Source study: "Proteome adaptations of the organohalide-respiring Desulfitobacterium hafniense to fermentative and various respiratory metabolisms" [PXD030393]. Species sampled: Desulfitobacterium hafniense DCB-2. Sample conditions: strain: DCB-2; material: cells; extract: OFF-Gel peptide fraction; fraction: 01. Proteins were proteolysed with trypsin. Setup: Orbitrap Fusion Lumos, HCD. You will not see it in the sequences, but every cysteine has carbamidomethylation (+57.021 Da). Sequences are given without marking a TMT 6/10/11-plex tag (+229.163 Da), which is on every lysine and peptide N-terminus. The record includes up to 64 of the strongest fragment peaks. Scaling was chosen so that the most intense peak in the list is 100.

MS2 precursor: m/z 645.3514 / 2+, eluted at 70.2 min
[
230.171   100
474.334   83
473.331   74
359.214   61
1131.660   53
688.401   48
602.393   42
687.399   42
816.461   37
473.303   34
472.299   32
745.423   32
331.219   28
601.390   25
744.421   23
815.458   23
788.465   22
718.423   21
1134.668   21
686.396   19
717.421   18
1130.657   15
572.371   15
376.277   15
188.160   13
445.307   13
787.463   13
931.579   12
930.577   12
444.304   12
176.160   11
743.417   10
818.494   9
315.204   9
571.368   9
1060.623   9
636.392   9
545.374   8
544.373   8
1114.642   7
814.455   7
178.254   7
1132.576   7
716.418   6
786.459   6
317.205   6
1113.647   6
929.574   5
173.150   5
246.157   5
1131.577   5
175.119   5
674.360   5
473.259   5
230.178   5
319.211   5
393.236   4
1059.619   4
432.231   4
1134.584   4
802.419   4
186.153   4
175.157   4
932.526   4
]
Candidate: SDLEQLEAR [fairly high]
Formula: C51[13C]4H93N14[15N]O20; Calculated mass: 1288.6826 Da; Bonds covered: 6 of 8; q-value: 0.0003; From protein: Exodeoxyribonuclease 7 large subunit (xseA, Q24V00); Species: Desulfitobacterium hafniense; Order not fixed by the main ion series: L3-E4, L6-E7
Peak labels: 175.119 = y1; 246.157 = y2; 317.205 = b1; 432.231 = b2; 674.360 = b4; 802.419 = b5; 230.171 = whole tag